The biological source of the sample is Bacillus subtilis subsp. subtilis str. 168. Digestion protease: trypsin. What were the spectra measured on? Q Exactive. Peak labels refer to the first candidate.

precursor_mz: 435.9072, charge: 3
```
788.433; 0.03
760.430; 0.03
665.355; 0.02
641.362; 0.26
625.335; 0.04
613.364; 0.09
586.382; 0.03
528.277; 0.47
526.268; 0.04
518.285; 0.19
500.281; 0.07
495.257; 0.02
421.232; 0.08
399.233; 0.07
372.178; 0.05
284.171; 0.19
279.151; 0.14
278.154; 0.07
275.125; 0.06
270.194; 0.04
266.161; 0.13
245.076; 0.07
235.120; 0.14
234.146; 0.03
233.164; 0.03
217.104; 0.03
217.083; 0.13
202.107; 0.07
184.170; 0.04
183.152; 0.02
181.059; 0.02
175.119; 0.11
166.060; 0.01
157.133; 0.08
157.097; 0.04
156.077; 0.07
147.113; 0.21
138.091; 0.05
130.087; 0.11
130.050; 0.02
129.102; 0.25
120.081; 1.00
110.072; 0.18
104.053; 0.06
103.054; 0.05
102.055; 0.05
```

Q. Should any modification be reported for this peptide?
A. No reportable modification.

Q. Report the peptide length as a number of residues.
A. The peptide has 10 residues.

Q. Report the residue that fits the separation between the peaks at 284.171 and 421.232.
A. The spacing comes out at 137.061. That corresponds to histidine (H), residue mass 137.059.

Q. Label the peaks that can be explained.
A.
147.113 y1+ +K
284.171 y2+ +H
421.232 y3+ +H
518.285 y4+ +P
665.355 y5+ +F
270.194 b2+ +RL
399.233 b3+ +E
528.277 b4+ +E
641.362 b5+ +L
788.433 b6+ +F
129.102 y1-H2O+
130.087 y1-NH3+
266.161 y2-H2O+
500.281 a4+
613.364 a5+
235.120 internal PH
275.125 internal HH
372.178 internal LEE
102.055 Imm-E
110.072 Imm-H
120.081 Imm-F

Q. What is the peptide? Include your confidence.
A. RLEELFPHHK, very high

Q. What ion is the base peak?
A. You are looking at Imm-F at m/z 120.081, which corresponds to the immonium ion of phenylalanine.

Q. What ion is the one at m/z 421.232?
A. The m/z 421.232 peak is y3+, meaning the last 3 residues (HHK), charge 1+.